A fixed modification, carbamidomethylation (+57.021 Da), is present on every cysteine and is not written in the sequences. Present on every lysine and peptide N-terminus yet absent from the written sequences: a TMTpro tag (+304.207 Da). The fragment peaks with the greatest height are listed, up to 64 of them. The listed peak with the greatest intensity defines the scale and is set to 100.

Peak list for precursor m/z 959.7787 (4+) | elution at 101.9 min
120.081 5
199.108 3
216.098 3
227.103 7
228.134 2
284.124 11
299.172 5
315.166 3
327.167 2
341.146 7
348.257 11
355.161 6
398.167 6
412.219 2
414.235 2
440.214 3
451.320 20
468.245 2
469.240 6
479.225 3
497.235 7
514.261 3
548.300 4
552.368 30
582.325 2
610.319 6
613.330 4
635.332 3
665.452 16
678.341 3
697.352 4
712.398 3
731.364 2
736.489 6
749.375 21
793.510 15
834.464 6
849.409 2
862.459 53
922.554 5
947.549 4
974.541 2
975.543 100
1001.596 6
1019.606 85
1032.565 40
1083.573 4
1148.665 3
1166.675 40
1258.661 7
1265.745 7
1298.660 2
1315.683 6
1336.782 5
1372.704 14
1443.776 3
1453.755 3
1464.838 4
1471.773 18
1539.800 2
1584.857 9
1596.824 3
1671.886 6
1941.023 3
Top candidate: QDSNLIGPEGGVLSSTVVSQVQAVFPEGALTK [secure, 99%]
Mods: only the fixed ones
Elemental formula: C157[13C]14H281N39[15N]4O55
Bond coverage: 23 of 31
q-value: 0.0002
Observed mass: 3835.086 Da
Peak identities: imm F = 120.081; internal PE-CO = 199.108; internal SQ = 216.098; internal PE = 227.103; internal NL = 228.134; internal GPE = 284.124; internal VQA = 299.172; internal SNL = 315.166; internal GPEG = 341.146; internal PEGA = 355.161; internal VVSQ = 414.235; internal PEGGV = 440.214; y1 = 451.320; internal PEGAL = 468.245; b2 = 548.300; y2 = 552.368; b3 = 635.332; y3 = 665.452; b4-H2O = 731.364; y4 = 736.489; b4 = 749.375; y5 = 793.510; a5 = 834.464; b5 = 862.459; y6 = 922.554; a6 = 947.549; b6 = 975.543; y7-H2O = 1001.596; y7 = 1019.606; b7 = 1032.565; y8-H2O = 1148.665; y8 = 1166.675; b9 = 1258.661; y9 = 1265.745; b10-NH3 = 1298.660; b10 = 1315.683; y10 = 1336.782; b11 = 1372.704; a12 = 1443.776; b12-H2O = 1453.755; y11 = 1464.838; b12 = 1471.773; b13 = 1584.857; b14 = 1671.886; b17-H2O = 1941.023

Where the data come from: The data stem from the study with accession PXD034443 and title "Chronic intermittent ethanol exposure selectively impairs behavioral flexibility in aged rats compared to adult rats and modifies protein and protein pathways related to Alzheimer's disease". Species sampled: Rattus norvegicus. Experimental condition: material: hippocampus; time: aged (70 weeks old at start); tmt mix: ethanol gavage and water gavage rats; fraction: 8. Proteolysis: trypsin. The experiment used Q Exactive HF as its mass spectrometer.